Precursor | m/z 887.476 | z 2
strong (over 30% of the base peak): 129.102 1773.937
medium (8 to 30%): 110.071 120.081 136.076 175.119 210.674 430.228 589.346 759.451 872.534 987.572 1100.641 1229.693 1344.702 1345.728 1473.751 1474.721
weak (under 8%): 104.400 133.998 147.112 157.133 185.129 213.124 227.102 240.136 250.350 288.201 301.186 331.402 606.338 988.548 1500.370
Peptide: ATKEDEIDLAVGIMLR (prob. 99%)
Formula: C76H132N20O26S
Calculated monoisotopic mass: 1772.9342 Da
Explained intensity: 47%
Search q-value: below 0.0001
Peak identities:
y1	175.119
y2	288.201
b3	301.186
b4	430.228
y5	589.346
y11-H2O^2	606.338
y7	759.451
y8	872.534
y9	987.572
y10	1100.641
y11	1229.693
y12	1344.702
y13	1473.751
p	1773.937

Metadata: Biological source: Bacillus subtilis subsp. subtilis str. 168. Sample details: strain: 168. Digested with trypsin. Instrument for these spectra: Q Exactive.